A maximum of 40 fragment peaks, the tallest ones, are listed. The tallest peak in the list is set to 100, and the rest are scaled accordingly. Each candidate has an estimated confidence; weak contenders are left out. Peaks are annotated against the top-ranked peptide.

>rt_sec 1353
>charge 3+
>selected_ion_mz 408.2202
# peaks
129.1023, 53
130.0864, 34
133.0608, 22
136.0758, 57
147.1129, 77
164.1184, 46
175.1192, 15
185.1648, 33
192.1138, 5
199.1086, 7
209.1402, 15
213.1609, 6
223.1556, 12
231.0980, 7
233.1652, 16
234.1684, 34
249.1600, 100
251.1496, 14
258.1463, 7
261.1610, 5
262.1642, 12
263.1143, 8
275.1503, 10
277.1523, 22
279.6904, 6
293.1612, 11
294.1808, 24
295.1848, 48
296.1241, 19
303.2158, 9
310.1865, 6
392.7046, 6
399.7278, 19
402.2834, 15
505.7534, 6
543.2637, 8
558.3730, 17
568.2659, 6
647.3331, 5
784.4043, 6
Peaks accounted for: [(147.1129, "y1+"), (647.3331, "y6+"), (784.4043, "y7+"), (392.7046, "y7++"), (505.7534, "y9++"), (213.1609, "b2+"), (129.1023, "y1-H2O+"), (130.0864, "y1-NH3+"), (185.1648, "a2+")]
Candidate: IVPEHQTEAAK, fairly confident
Error: +2.8 ppm | Share of listed intensity explained: 27% | Backbone bonds with an ion: 4 of 10 | Source protein: Uncharacterized protein (101735445, A0A8R1WHE0) | Species: Bombyx mori | Order taken from the database: I1-V2, P3-E4, Q6-A10

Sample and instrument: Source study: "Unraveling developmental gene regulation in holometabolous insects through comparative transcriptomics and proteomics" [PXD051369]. This sample is of Bombyx mori origin. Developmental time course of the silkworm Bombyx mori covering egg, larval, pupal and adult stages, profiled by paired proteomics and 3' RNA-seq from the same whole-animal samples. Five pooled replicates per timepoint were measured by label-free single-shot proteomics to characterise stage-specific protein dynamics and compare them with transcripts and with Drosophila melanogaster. Conditions of this sample: material: whole animal; time: egg, freshly laid (white); stage: egg. The peptides come from proteins digested with trypsin. Acquisition details: instrument Orbitrap Exploris 480, fragmentation HCD.